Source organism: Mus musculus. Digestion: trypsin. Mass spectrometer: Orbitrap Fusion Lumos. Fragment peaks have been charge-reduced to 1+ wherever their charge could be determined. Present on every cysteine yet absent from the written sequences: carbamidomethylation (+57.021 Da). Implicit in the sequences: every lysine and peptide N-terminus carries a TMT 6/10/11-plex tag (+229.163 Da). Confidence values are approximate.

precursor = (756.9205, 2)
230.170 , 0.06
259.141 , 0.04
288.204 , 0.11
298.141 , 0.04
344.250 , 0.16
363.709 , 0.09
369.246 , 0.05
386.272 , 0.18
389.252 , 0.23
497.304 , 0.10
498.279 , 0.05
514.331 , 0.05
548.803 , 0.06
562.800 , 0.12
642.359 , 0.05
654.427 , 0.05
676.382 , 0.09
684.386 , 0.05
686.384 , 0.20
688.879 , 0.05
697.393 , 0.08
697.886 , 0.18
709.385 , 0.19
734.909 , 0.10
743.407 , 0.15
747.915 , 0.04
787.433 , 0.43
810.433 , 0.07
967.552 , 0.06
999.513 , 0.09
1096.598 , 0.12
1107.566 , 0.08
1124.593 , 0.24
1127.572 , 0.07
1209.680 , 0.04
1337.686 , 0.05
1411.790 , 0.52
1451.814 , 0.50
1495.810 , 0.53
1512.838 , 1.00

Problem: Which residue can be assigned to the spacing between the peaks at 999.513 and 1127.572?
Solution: Difference 128.059, in line with glutamine (Q) (residue mass 128.059).

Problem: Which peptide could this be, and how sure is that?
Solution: {"RQPDTPAELRT": 0.99}

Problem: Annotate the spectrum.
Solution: 389.252: y3, 686.384: y6, 787.433: y7, 999.513: y9, 1127.572: y10, 386.272: b1, 514.331: b2, 498.279: b7++, 1124.593: b8, 562.800: b8++, 697.393: b10++, 259.141: y2-NH3, 497.304: b2-NH3, 709.385: b4-NH3, 810.433: b5-NH3, 1107.566: b8-NH3, 688.879: b10-NH3++, 1096.598: a8, 747.915: p-H2O++, 1512.838: p, 298.141: PAE internal, 230.170: whole tag

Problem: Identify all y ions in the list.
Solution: y3, y6, y7, y9 and y10.

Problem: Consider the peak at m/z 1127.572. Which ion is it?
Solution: m/z 1127.572 = y10; the last 10 residues (QPDTPAELRT), charge 1+.